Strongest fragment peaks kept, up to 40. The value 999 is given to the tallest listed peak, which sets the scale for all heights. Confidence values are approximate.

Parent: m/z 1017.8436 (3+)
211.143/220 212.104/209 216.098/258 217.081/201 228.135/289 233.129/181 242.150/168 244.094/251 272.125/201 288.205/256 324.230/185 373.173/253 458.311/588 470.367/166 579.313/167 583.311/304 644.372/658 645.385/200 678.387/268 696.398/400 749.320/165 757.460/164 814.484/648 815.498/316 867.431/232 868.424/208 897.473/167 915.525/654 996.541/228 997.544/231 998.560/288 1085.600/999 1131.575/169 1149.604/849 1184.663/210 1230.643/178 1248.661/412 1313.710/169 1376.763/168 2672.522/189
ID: VGDTPLIGSGVYADNESGAVSM(+15.99)TGLGEGIIR
How sure: 0.99
Modifications: oxidation on M22
Calculated mass: 3050.4866 Da
Mass error: +7.3 ppm
Protein match: Isoaspartyl peptidase (iaaA, A0A0K2GJH6)
Protein positions: 189-219
Order not shown by the fragments: V1-D3, P5-L6, G8-G10, Y12-A13, D14-A19, S21-M22, G26-E27, G28-I29, I30-R31
What each peak is: y2+ (288.205); y4+ (458.311); y6+ (644.372); y7+ (757.460); y8+ (814.484); y9+ (915.525); y11+ (1149.604); y12+ (1248.661); b3+ (272.125); b4+ (373.173); b6+ (583.311); b7+ (696.398); b10+ (897.473); b11+ (996.541); b13+ (1230.643); y11-CH4SO+ (1085.600); y12-CH4SO+ (1184.663); b7-H2O+ (678.387); int. PL (211.143); int. SGA (216.098); int. DT (217.081); int. GAV (228.135); int. NE (244.094); int. PLI (324.230); b11+ isotope (997.544)

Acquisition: This sample is of Nitrospira moscoviensis origin. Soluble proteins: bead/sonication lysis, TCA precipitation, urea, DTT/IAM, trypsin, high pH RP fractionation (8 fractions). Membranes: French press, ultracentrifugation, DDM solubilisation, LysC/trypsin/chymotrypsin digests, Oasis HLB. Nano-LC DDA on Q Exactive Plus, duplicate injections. Experimental condition: strain: M-1; genome: NZ_CP011801.1; material: cells; medium: NOB mineral salts medium with nitrite; setting: membrane bioreactor, steady state; extract: membrane protein fraction (DDM solubilised). Digestion of the proteins employed trypsin.